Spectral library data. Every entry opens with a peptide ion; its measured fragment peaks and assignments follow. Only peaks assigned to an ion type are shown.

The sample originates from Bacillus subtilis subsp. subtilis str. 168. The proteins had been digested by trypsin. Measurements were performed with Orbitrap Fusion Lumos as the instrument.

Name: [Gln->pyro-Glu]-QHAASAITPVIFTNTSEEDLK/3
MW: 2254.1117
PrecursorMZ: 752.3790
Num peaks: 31
169.134 20 int(PV-CO)
197.128 22 int(PV)
216.098 13 int(TN)
260.197 20 y2
310.213 14 int(PVI)
373.184 13 b8-H2O++
375.223 20 y3
391.173 24 b4
421.712 24 b9-H2O++
430.717 14 b9++
478.204 22 b5
480.251 37 b10++
531.231 37 b6-H2O
536.793 42 b11++
549.242 11 b6
592.278 19 y10++
610.326 13 b12++
633.309 17 y5
660.850 30 b13++
662.325 44 b7
720.341 23 y6
745.362 100 b8-H2O
763.373 51 b8
821.389 41 y7
935.429 48 y8
959.494 88 b10
1036.479 86 y9
1072.579 33 b11
1165.542 16 y10-H2O
1183.547 82 y10
1296.631 42 y11
Confidence: confident